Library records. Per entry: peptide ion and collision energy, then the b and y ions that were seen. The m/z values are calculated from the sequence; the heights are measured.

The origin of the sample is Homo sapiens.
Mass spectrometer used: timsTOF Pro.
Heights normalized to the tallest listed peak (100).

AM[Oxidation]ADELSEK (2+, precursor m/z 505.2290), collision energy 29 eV
- 276.155: 43 <y2>
- 363.187: 42 <y3>
- 476.271: 26 <y4>
- 605.314: 8 <y5>
- 720.341: 16 <y6>
- 791.378: 100 <y7>
- 938.414: 23 <y8>

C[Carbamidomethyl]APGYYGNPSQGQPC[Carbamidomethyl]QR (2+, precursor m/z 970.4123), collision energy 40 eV
- 549.213: 73 <b5>
- 560.261: 100 <y4>
- 688.320: 63 <y5>
- 712.276: 56 <b6>
- 745.341: 59 <y6>
- 769.297: 51 <b7>
- 873.400: 45 <y7>
- 883.340: 33 <b8>
- 1057.484: 20 <y9>
- 1171.527: 31 <y10>
- 1228.549: 49 <y11>
- 1391.612: 22 <y12>

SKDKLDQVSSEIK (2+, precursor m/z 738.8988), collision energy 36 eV
- 216.134: 100 <b2>
- 459.256: 52 <b4>
- 563.304: 63 <y5>
- 572.340: 65 <b5>
- 687.367: 29 <b6>
- 790.430: 65 <y7>
- 815.426: 44 <b7>
- 905.457: 44 <y8>
- 914.494: 31 <b8>
- 1018.542: 51 <y9>
- 1088.558: 40 <b10>
- 1217.601: 51 <b11>
- 1261.663: 54 <y11>
- 1330.685: 87 <b12>

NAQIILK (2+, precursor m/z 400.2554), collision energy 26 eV
- 260.197: 68 <y2>
- 314.146: 90 <b3>
- 373.281: 100 <y3>
- 427.230: 68 <b4>
- 486.365: 96 <y4>
- 540.314: 83 <b5>
- 614.424: 38 <y5>
- 685.461: 46 <y6>

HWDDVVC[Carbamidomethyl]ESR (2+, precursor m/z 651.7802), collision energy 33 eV
- 324.146: 30 <b2>
- 551.224: 71 <y4>
- 554.199: 45 <b4>
- 650.293: 86 <y5>
- 653.268: 100 <b5>
- 749.361: 41 <y6>
- 864.388: 46 <y7>
- 912.367: 35 <b7>
- 979.415: 90 <y8>
- 1165.494: 86 <y9>

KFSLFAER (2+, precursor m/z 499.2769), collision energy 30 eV
- 276.171: 41 <b2>
- 375.199: 23 <y3>
- 522.267: 61 <y4>
- 635.351: 96 <y5>
- 694.392: 55 <b6>
- 722.383: 100 <y6>
- 823.435: 23 <b7>
- 869.452: 62 <y7>

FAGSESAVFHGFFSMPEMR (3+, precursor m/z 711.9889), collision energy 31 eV
- 276.134: 37 <b3>
- 517.241: 100 <b10^2>
- 619.776: 44 <y10^2>
- 663.295: 20 <y5>
- 778.363: 39 <y13^2>
- 886.400: 34 <y15^2>
- 929.916: 37 <y16^2>
- 958.427: 37 <y17^2>
- 993.945: 38 <y18^2>
- 1044.464: 28 <y8>
- 1101.486: 22 <y9>

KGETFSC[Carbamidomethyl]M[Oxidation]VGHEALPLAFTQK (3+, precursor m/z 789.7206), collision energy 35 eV
- 275.171: 80 <y2>
- 479.194: 6 <b8^2>
- 625.768: 85 <b11^2>
- 650.314: 47 <b6>
- 725.808: 74 <b13^2>
- 782.350: 100 <b14^2>
- 804.461: 78 <y7>
- 917.545: 58 <y8>
- 922.937: 85 <b17^2>
- 976.474: 53 <y17^2>
- 988.583: 45 <y9>
- 1113.470: 38 <b10>
- 1117.625: 87 <y10>
- 1254.684: 60 <y11>

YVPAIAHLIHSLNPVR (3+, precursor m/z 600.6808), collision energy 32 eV
- 371.240: 35 <y3>
- 411.733: 30 <y7^2>
- 431.229: 26 <b4>
- 485.283: 18 <y4>
- 524.817: 14 <y9^2>
- 593.346: 27 <y10^2>
- 598.367: 16 <y5>
- 601.838: 14 <b11^2>
- 628.865: 38 <y11^2>
- 685.399: 73 <y6>
- 685.407: 41 <y12^2>
- 720.925: 39 <y13^2>
- 769.452: 100 <y14^2>
- 822.458: 26 <y7>
- 935.542: 20 <y8>
- 1048.626: 21 <y9>
- 1185.685: 12 <y10>
- 1256.722: 16 <y11>
- 1369.806: 9 <y12>